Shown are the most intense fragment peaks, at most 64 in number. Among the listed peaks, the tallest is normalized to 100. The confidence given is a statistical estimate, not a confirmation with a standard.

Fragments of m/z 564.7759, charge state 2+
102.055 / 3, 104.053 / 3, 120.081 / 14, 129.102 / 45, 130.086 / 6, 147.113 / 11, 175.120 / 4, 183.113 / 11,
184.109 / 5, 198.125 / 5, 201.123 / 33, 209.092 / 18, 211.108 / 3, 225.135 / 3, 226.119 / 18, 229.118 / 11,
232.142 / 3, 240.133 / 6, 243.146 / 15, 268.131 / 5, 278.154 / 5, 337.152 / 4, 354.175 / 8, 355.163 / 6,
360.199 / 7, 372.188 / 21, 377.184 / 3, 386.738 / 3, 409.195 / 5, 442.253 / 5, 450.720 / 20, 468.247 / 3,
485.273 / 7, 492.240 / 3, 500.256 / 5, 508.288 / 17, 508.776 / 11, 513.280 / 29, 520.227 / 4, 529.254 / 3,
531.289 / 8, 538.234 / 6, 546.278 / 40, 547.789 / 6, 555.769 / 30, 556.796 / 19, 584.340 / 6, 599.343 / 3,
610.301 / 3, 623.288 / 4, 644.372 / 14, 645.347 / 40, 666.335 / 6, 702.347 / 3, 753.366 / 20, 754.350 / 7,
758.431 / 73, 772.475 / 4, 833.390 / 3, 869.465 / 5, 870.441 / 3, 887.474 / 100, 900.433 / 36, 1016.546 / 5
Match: EVFSKEMMK
Confidence in the match: confident, 99%
Modifications: none | Molecular formula: C49H81N11O15S2 | Calculated monoisotopic mass: 1127.5355 Da | Intensity explained: 33% | Bonds covered: 8 of 8 | Protein match: Putative aminopeptidase (Celly_0601, F0RAP3) | Protein's organism: Cellulophaga lytica | Observed mass: 1127.537 Da | Order not shown by the fragments: none
Peak labels: 147.113 (y1) | 278.154 (y2) | 409.195 (y3) | 538.234 (y4) | 666.335 (y5) | 753.366 (y6) | 377.184 (y6^2) | 900.433 (y7) | 450.720 (y7^2) | 500.256 (y8^2) | 229.118 (b2) | 129.102 (y1-H2O) | 130.086 (y1-NH3) | 520.227 (y4-H2O) | 211.108 (b2-H2O) | 702.347 (b6-H2O) | 833.390 (b7-H2O) | 102.055 (a1) | 201.123 (a2) | 555.769 (precursor-H2O^2) | 104.053 (Imm-M) | 120.081 (Imm-F)
Further peaks fit a co-eluting peptide: NKELVWQGR [z=2] - 175.120 (y1) | 232.142 (y2) | 243.146 (b2) | 360.199 (y3) | 372.188 (b3) | 485.273 (b4) | 546.278 (y4) | 584.340 (b5) | 645.347 (y5) | 758.431 (y6) | 887.474 (y7)

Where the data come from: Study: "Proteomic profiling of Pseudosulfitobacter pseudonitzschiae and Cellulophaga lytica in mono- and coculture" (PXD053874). Species listed for the study: Cellulophaga lytica and Pseudosulfitobacter pseudonitzschiae. Conditions of this sample: material: cells from agar colonies; medium: RMAR agar (1.2% agar). The protein sample was treated with trypsin for digestion. MS/MS on Orbitrap Exploris 480, fragmentation by HCD.